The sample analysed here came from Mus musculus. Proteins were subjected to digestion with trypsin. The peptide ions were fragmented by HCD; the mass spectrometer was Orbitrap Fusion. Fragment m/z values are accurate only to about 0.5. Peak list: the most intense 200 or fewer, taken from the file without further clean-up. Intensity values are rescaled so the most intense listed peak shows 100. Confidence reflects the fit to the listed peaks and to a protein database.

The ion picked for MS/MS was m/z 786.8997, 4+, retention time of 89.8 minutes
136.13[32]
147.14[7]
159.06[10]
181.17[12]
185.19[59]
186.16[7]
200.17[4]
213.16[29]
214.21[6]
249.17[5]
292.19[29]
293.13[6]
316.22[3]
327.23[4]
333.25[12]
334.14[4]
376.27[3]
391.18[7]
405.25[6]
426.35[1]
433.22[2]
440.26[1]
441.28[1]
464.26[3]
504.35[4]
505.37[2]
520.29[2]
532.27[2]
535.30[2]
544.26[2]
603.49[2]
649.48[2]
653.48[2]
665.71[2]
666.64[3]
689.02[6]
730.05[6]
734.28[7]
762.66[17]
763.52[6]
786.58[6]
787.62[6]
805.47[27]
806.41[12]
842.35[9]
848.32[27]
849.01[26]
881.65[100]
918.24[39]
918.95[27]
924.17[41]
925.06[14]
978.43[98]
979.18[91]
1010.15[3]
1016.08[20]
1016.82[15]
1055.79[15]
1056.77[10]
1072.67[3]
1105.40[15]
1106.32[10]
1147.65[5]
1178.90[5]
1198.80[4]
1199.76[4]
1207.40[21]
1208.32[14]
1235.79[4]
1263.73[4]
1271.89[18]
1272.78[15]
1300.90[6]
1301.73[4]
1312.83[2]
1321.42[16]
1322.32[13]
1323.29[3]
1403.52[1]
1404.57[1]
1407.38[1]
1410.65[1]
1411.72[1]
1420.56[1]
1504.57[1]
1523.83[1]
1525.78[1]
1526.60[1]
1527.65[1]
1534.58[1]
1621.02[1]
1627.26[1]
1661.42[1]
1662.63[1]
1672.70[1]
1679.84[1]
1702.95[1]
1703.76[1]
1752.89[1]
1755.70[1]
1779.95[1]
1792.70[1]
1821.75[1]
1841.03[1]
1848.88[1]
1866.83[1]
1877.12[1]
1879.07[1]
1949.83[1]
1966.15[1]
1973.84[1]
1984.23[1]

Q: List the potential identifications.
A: VLYQVEGFVDKNNDLLYRDLSQAMWK
Confidence: 99%

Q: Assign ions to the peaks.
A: y1 147.14, y2 333.25, y3 464.26, y4 535.30, y8 978.43, y10 2+ 649.48, y12 2+ 762.66, y14 1752.89, y17 2+ 1055.79, y18 2+ 1105.40, y19 2+ 1178.90, y20 2+ 1207.40, y20 3+ 805.47, y21 2+ 1271.89, y21 3+ 848.32, y22 2+ 1321.42, y25 3+ 1016.08, b2 213.16, b3 376.27, b4 504.35, b5 603.49, y2-NH3 316.22, y21-H2O 3+ 842.35, a2 185.19, y23 3+ or b16 2+ 924.17, Imm-Y 136.13, Imm-W 159.06, b4 isotope 505.37

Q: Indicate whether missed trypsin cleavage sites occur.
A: 2 left uncut: after K11 and R18.